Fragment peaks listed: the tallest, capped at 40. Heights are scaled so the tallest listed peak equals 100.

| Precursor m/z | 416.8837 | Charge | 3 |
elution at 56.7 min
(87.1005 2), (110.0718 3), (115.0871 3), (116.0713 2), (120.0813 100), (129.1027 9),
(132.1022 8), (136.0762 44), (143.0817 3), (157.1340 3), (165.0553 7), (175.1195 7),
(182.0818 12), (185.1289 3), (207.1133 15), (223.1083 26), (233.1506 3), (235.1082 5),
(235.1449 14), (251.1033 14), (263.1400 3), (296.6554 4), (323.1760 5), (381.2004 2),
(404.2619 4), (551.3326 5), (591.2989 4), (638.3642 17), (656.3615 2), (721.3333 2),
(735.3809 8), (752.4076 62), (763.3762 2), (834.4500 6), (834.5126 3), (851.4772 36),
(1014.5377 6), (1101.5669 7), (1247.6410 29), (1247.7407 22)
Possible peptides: {"FSYVNSFTKR": "near certain"}
Mods: none; Molecular formula: C58H85N15O16; Precursor error: -0.5 ppm; Intensity explained: 74%; Cleavages seen: 8 of 9; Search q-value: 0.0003; Species: Homo sapiens; Measured neutral mass: 1247.629 Da
Labelled peaks:
120.0813  Imm-F
136.0762  Imm-Y
175.1195  y_1
207.1133  a_2
223.1083  internal-SY-CO
235.1082  b_2
235.1449  internal-YV-CO
251.1033  internal-SY
263.1400  internal-YV
404.2619  y_3
551.3326  y_4
638.3642  y_5
735.3809  y_6-NH3
752.4076  y_6
834.4500  y_7-NH3
851.4772  y_7
1014.5377  y_8
1101.5669  y_9

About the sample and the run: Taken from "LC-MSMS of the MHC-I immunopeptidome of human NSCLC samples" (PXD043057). Sample from Homo sapiens. Proteogenomic study of the MHC class I immunopeptidome of primary non-small cell lung cancer tumors, using sample-specific RNA-seq databases to identify MHC I-associated peptides and classify them as mutated or unmutated tumor antigens. All runs are tumor samples from individual patients, some injected twice, with no treatment or control groups. Sample details: material: lung tumor tissue; clinical group: non-small cell lung carcinoma; extract: MHC class I immunoprecipitation (W6/32), eluted peptides. Proteolytic digestion was not part of the sample preparation. MS instrument: orbitrap.